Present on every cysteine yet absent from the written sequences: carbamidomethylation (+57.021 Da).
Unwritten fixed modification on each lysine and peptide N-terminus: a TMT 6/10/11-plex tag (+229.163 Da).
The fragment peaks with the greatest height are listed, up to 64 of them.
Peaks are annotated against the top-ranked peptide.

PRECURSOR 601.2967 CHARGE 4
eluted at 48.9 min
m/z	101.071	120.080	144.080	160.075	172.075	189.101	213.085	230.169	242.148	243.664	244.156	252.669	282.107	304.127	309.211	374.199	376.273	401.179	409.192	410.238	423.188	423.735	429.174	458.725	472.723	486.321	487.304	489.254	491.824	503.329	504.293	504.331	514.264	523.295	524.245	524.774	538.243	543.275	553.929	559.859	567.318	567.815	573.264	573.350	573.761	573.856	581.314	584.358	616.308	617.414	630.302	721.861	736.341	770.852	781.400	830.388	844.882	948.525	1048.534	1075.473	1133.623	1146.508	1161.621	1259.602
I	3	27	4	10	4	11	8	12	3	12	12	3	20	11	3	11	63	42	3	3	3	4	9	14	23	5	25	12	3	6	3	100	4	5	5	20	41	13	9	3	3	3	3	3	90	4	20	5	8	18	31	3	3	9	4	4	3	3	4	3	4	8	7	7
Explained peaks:
504.33	y2
573.76	b7^2
376.27	y1
538.24	b6^2
630.30	b8^2
120.08	immonium F
487.30	y2-NH3
472.72	b5^2
524.77	b7-H3PO4^2
581.31	b8-H3PO4^2
617.41	y3
230.17	whole tag
244.16	y2-NH3^2
489.25	b6-H3PO4^2
374.20	b4-H3PO4^2
770.85	b11-H3PO4^2
1146.51	b7
213.09	internal PD
1161.62	b8-H3PO4
1259.60	b8
486.32	y2-H2O
523.30	y7-H3PO4^2
423.74	b5-H3PO4^2
1048.53	b7-H3PO4
309.21	y3^2
101.07	immonium Q
252.67	y2^2
423.19	b4^2
1075.47	b6
242.15	internal IQ
736.34	b10^2
948.53	y6-H3PO4
Best hit: RYS[Phospho]EVMALPDS[Phospho]FIQK (0.99)
Precursor mass error: +0.7 ppm
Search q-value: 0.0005
Protein's organism: Danio rerio
Observed mass: 2401.158 Da
Residues whose order the peaks leave open: R1-E4, P9-D10, S11-F12

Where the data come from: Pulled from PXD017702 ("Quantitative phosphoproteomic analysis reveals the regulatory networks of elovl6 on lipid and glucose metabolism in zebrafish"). The sample under study is from Danio rerio. Sample details: material: liver; extract: IMAC phosphopeptide enrichment; tmt mix: wild type and elovl6 knockout livers. enzyme=trypsin. The mass spectrometer used was Q Exactive Plus, with HCD as the fragmentation method.